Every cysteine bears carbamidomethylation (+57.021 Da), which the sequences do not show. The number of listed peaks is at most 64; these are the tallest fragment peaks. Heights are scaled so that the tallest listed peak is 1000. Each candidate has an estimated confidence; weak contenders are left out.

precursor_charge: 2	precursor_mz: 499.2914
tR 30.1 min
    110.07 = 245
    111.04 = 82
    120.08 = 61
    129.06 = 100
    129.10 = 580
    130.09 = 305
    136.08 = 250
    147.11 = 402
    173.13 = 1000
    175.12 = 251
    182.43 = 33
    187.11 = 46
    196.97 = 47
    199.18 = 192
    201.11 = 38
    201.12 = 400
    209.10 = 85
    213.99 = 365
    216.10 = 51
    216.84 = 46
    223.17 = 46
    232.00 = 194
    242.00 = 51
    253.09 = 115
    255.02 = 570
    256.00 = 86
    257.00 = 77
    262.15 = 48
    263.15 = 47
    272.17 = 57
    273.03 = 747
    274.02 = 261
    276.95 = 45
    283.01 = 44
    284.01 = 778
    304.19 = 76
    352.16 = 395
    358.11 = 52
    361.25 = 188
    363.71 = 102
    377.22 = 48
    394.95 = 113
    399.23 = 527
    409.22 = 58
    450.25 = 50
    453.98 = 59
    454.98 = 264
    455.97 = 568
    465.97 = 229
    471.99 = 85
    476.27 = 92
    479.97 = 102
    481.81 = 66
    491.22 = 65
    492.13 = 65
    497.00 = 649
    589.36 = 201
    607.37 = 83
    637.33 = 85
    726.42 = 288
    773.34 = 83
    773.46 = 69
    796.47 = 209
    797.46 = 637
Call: TVAHLN[Deamidated]TLK [99%]
Formula: C44H76N12O14
Mass error: +7.9 ppm
Backbone bonds with an ion: 6 of 8
Protein: PiggyBac transposable element-derived protein 1 (PGBD1, Q96JS3)
Protein positions: 307-315
Taxon: Homo sapiens
Residues whose order the peaks leave open: T1-V2, T7-L8
Peak identities:
    110.07 = 245 <imm. H>
    111.04 = 82 <unassigned>
    120.08 = 61 <unassigned>
    129.06 = 100 <unassigned>
    129.10 = 580 <y1-H2O>
    130.09 = 305 <y1-NH3>
    136.08 = 250 <unassigned>
    147.11 = 402 <y1>
    173.13 = 1000 <a2>
    175.12 = 251 <unassigned>
    182.43 = 33 <unassigned>
    187.11 = 46 <unassigned>
    196.97 = 47 <unassigned>
    199.18 = 192 <unassigned>
    201.11 = 38 <unassigned>
    201.12 = 400 <b2>
    209.10 = 85 <unassigned>
    213.99 = 365 <unassigned>
    216.10 = 51 <unassigned>
    216.84 = 46 <unassigned>
    223.17 = 46 <unassigned>
    232.00 = 194 <unassigned>
    242.00 = 51 <unassigned>
    253.09 = 115 <unassigned>
    255.02 = 570 <unassigned>
    256.00 = 86 <unassigned>
    257.00 = 77 <unassigned>
    262.15 = 48 <unassigned>
    263.15 = 47 <unassigned>
    272.17 = 57 <unassigned>
    273.03 = 747 <unassigned>
    274.02 = 261 <unassigned>
    276.95 = 45 <unassigned>
    283.01 = 44 <unassigned>
    284.01 = 778 <unassigned>
    304.19 = 76 <unassigned>
    352.16 = 395 <unassigned>
    358.11 = 52 <unassigned>
    361.25 = 188 <y3>
    363.71 = 102 <y6 2+>
    377.22 = 48 <unassigned>
    394.95 = 113 <unassigned>
    399.23 = 527 <y7 2+>
    409.22 = 58 <b4>
    450.25 = 50 <unassigned>
    453.98 = 59 <unassigned>
    454.98 = 264 <unassigned>
    455.97 = 568 <unassigned>
    465.97 = 229 <unassigned>
    471.99 = 85 <unassigned>
    476.27 = 92 <y4>
    479.97 = 102 <unassigned>
    481.81 = 66 <unassigned>
    491.22 = 65 <unassigned>
    492.13 = 65 <unassigned>
    497.00 = 649 <unassigned>
    589.36 = 201 <y5>
    607.37 = 83 <unassigned>
    637.33 = 85 <b6>
    726.42 = 288 <y6>
    773.34 = 83 <unassigned>
    773.46 = 69 <unassigned>
    796.47 = 209 <unassigned>
    797.46 = 637 <y7>

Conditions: Source species: Homo sapiens. Digestion: trypsin. MS/MS fragmentation: HCD.